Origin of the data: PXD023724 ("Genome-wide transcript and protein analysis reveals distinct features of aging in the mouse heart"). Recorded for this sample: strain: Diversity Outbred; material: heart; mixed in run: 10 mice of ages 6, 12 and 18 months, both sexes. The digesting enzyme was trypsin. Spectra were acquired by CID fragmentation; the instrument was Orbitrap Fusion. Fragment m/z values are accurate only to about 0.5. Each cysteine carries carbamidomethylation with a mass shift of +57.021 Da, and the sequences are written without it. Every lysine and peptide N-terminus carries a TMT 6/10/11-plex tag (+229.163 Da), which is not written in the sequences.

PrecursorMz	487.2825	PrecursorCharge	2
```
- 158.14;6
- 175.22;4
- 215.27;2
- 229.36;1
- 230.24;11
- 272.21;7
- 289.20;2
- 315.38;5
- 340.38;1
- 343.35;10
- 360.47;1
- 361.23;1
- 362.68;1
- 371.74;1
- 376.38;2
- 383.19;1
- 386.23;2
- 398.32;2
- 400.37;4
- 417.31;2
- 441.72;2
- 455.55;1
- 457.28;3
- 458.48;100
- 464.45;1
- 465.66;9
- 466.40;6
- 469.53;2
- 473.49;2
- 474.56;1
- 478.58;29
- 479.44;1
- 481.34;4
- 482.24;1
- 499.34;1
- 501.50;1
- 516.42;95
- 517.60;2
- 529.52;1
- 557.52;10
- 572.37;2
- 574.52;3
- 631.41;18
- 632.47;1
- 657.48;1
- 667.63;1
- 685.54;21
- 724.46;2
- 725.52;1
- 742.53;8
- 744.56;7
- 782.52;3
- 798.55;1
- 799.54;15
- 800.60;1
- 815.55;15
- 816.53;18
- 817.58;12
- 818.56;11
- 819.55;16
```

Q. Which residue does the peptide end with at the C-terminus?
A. Arginine [R].

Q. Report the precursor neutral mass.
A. From (m/z − 1.00728) × 2 we get 972.550 Da.

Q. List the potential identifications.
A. IDVQGGR (confident, 99%)

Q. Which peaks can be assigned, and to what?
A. 158.14 is y1-NH3, 175.22 is y1, 272.21 is y3-NH3, 315.38 is a1, 343.35 is b1, 400.37 is y4-NH3, 417.31 is y4, 458.48 is b2, 478.58 is p-H2O^2, 516.42 is y5, 517.60 is y5 iso1, 557.52 is b3, 631.41 is y6, 632.47 is y6 iso1, 685.54 is b4, 742.53 is b5, 782.52 is b6-NH3, 799.54 is b6, 800.60 is b6 iso1

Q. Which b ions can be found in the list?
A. b1, b2, b3, b4, b5 and b6.

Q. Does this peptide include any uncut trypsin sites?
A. None present.